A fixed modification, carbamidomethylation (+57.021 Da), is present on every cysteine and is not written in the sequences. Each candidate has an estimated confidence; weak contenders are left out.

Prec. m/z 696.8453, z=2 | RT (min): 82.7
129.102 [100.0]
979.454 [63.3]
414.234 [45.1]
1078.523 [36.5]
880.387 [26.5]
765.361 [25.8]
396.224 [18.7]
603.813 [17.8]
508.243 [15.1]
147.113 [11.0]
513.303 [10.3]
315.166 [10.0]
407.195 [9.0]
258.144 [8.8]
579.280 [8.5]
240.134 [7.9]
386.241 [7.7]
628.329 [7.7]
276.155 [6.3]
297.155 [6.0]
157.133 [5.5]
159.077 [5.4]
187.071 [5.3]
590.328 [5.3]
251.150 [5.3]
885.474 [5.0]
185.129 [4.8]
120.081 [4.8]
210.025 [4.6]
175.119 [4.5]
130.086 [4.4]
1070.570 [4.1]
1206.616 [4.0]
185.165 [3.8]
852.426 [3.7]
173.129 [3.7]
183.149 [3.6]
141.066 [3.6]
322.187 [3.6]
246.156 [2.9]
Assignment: GEKVVDWATMEK
ID confidence: very high, 99%
Also possible: nothing close
Precursor mass error: +0.4 ppm; Matched intensity: 86%; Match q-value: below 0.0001; Protein: phosphoribosylglycinamide formyltransferase 1 (pvdF, Q9I184); Protein positions: 197-208; Neutral mass: 1391.676 Da; Order taken from the database: G1-E2
Annotated peaks: 129.102 is y1-H2O, 130.086 is y1-NH3, 147.113 is y1, 159.077 is a2, 187.071 is b2, 258.144 is y2-H2O, 276.155 is y2, 297.155 is b3-H2O, 315.166 is b3, 386.241 is a4, 396.224 is b4-H2O, 407.195 is y3, 414.234 is b4, 508.243 is y4, 513.303 is b5, 579.280 is y5, 603.813 is y10++, 628.329 is b6, 765.361 is y6, 880.387 is y7, 979.454 is y8, 1078.523 is y9, 1206.616 is y10

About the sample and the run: Material from Pseudomonas aeruginosa PAO1 was analysed. Sample details: strain: PAO1; material: cell lysate; medium: iron-starvation medium. The proteins had been digested by trypsin. Instrument = Q Exactive.